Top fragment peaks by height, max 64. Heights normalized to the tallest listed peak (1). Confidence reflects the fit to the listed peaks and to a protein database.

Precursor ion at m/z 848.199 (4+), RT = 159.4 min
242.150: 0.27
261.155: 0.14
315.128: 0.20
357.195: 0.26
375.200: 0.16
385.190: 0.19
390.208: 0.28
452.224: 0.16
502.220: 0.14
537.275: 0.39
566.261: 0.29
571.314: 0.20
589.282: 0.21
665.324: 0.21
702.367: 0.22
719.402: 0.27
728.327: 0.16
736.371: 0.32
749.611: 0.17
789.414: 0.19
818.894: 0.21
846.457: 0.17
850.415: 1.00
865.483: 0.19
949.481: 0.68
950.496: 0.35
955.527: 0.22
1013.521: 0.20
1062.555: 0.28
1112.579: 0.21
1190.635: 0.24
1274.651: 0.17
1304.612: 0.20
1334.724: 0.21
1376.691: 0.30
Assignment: GLLGSTGNATLTALSSSQLGALGEQLVNAQFSQR
Confidence: 90%
Protein: Peptidase M48, Ste24p (yggG, Q1LJF4) | Species: Cupriavidus metallidurans
Peak labels: 242.150 int(QL); 315.128 int(GEQ); 390.208 y3; 537.275 y4; 736.371 y6; 850.415 y7; 949.481 y8; 1062.555 y9; 1190.635 y10; 1376.691 y12

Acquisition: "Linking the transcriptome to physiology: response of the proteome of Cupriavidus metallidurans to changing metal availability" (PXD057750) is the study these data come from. Organism: Cupriavidus metallidurans CH34. Experimental condition: medium: Tris-buffered mineral salt medium with sodium gluconate. The protein sample was treated with trypsin for digestion. The peptide ions were fragmented by HCD; the mass spectrometer was Orbitrap Exploris 480.